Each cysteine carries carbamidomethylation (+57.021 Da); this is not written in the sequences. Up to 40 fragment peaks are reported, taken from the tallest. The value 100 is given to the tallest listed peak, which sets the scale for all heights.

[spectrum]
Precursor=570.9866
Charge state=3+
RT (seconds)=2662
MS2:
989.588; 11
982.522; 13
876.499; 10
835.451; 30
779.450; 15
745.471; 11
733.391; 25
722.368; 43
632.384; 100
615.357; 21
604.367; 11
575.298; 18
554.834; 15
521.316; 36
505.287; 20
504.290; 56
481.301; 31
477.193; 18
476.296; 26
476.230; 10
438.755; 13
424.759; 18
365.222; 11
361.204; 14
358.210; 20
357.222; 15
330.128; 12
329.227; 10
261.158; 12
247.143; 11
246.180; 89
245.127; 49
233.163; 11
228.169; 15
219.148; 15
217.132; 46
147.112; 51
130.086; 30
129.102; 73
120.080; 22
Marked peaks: 147.112 y1, 246.180 y2, 361.204 y3, 476.230 y4, 575.298 y5, 722.368 y6, 835.451 y7, 982.522 y8, 357.222 b3, 504.290 b4, 632.384 b5, 365.222 b6++, 876.499 b7, 438.755 b7++, 989.588 b8, 733.391 b12++, 129.102 y1-H2O, 130.086 y1-NH3, 228.169 y2-H2O, 615.357 b5-NH3, 329.227 a3, 476.296 a4, 217.132 internal-PF-CO, 219.148 internal-FV-CO, 233.163 internal-IF-CO, 245.127 internal-PF, 247.143 internal-FV, 261.158 internal-IF, 330.128 internal-VDD, 358.210 internal-PFI, 477.193 internal-FVDD, 120.080 immonium F
Leading candidate: RSIFKPFIFVDDVK (0.99)
Modifications: none
Chemical formula: C83H127N19O20
Explained intensity: 85%
Bonds covered: 11 of 13
From protein: Secernin-1 (SCRN1, Q12765)
Residues: 302-315
Taxon: Homo sapiens
Neutral mass: 1709.938 Da
Order not shown by the fragments: R1-I3

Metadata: Biological source: Homo sapiens. Fragmentation method: HCD.